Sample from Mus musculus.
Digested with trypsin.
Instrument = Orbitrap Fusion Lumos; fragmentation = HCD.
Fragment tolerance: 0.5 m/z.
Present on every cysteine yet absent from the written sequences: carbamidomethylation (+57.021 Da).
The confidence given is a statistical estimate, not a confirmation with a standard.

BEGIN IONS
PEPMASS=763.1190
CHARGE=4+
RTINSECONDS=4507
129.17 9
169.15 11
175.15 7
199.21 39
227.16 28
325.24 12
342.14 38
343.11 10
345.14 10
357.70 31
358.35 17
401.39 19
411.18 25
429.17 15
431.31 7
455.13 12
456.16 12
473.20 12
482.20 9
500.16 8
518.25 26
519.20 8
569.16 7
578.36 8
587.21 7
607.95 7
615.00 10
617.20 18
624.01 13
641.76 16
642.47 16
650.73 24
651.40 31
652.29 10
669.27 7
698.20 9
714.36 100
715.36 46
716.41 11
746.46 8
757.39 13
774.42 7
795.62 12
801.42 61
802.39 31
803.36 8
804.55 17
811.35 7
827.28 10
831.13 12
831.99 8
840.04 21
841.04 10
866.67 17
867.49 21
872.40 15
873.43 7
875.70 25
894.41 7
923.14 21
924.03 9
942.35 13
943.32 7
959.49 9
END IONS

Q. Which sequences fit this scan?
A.
  QSEQPVKPVGPVMDDAAPEDSASPVSQQR	0.99

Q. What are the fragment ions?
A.
- y_1, 175.15
- b_3, 345.14
- y_6^2, 357.70
- y_7^2, 401.39
- y_3, 431.31
- b_4-H2O, 455.13
- b_4-NH3, 456.16
- b_4, 473.20
- y_4, 518.25
- y_4 13C, 519.20
- y_5, 617.20
- b_12^2, 624.01
- b_6, 669.27
- y_6, 714.36
- y_6 13C, 715.36
- y_7, 801.42
- y_7 13C, 802.39
- b_15^2, 804.55
- b_16^2, 840.04
- y_8, 872.40
- y_8 13C, 873.43
- b_17^2, 875.70
- b_8, 894.41
- y_9, 959.49

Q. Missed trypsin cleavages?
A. None were missed.